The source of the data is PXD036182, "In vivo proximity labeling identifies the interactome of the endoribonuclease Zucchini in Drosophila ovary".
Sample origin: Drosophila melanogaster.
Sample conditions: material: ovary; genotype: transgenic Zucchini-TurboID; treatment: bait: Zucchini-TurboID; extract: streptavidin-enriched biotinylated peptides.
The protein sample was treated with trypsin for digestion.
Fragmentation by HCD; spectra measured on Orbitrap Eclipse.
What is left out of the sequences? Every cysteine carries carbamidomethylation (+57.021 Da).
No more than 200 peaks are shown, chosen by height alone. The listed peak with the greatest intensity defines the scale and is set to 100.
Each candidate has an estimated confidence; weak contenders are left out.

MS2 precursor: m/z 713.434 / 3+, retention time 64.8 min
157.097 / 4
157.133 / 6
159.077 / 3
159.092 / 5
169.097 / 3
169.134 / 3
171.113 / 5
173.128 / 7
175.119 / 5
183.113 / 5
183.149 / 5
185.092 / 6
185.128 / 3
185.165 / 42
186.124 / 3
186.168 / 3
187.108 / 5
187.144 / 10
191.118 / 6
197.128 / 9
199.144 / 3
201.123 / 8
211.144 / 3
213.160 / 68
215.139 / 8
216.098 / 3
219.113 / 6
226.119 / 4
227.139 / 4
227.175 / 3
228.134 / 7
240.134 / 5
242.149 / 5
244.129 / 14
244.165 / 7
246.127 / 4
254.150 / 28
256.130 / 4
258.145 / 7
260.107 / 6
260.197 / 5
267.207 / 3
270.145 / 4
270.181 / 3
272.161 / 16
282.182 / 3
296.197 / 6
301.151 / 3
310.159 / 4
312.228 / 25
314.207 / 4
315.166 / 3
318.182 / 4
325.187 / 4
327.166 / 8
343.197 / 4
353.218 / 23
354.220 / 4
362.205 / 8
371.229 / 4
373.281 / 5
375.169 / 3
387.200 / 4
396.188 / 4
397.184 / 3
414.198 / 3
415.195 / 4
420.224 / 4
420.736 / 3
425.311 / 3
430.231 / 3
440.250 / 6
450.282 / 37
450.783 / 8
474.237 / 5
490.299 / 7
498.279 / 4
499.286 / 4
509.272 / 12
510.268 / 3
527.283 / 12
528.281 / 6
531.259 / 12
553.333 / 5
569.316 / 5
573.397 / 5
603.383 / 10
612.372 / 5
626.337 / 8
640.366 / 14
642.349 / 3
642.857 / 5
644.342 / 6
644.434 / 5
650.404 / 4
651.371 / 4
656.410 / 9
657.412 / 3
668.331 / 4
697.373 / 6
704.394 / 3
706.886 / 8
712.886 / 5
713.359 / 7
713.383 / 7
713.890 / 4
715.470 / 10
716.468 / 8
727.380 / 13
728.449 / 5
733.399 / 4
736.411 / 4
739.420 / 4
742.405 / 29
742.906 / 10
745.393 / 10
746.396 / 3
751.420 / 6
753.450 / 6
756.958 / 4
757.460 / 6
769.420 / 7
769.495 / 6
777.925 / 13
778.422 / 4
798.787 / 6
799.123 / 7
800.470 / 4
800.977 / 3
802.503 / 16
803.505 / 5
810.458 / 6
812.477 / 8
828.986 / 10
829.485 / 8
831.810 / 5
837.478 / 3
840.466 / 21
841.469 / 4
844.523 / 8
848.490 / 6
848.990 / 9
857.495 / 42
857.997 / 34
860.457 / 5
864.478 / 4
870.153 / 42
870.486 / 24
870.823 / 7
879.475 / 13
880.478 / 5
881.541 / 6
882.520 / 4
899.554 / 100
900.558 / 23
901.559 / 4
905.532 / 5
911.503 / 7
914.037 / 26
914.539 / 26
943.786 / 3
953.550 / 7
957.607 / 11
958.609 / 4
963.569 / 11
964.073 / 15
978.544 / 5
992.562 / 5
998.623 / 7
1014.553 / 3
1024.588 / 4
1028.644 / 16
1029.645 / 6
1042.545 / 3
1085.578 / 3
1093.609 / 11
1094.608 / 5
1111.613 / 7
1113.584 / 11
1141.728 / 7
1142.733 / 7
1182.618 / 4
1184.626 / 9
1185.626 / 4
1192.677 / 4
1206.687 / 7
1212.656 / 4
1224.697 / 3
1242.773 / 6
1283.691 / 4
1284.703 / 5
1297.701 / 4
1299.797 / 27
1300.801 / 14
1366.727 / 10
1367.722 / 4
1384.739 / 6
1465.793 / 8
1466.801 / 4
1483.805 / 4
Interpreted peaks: 362.21 = y_3, 490.30 = y_4, 603.38 = y_5, 844.52 = y_7, 957.61 = y_8, 1028.64 = y_9, 1141.73 = y_10, 1242.77 = y_11, 1299.80 = y_12, 650.40 = y_12^2, 728.45 = y_14^2, 756.96 = y_15^2, 800.47 = y_16^2, 828.99 = y_17^2, 857.50 = y_18^2, 914.04 = y_19^2, 963.57 = y_20^2, 213.16 = b_2, 312.23 = b_3, 425.31 = b_4, 258.15 = y_2-NH3, 848.49 = y_18-H2O^2, 848.99 = y_18-NH3^2, 905.53 = y_19-NH3^2, 185.17 = a_2, 228.13 = int. LGG, 254.15 = int. GTL-H2O, 270.18 = int. VLG, 272.16 = int. GTL, 301.15 = int. SGGV, 315.17 = int. LGGS, 343.20 = int. GTLA, 371.23 = int. VGTL, 186.17 = a_2 iso1, 757.46 = y_15^2 iso1, 800.98 = y_16^2 iso1, 829.49 = y_17^2 iso1, 858.00 = y_18^2 iso1, 914.54 = y_19^2 iso1, 958.61 = y_8 iso1, 964.07 = y_20^2 iso1, 1029.65 = y_9 iso1, 1142.73 = y_10 iso1, 1300.80 = y_12 iso1
Possible peptides: {"VLVLGGSGGVGTLAIQILKSQK": 0.99}
PTMs: none | Calculated mass: 2137.2834 Da | Share of listed intensity explained: 33% | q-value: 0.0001 | Protein match: NAD(P)H oxidoreductase RTN4IP1, mitochondrial (Rtn4ip1, Q8IPZ3) | Protein positions: 222-243 | Organism: Drosophila melanogaster | Residues the ladder does not order: V1-L2, G9-V10, Q16-I17, S20-K22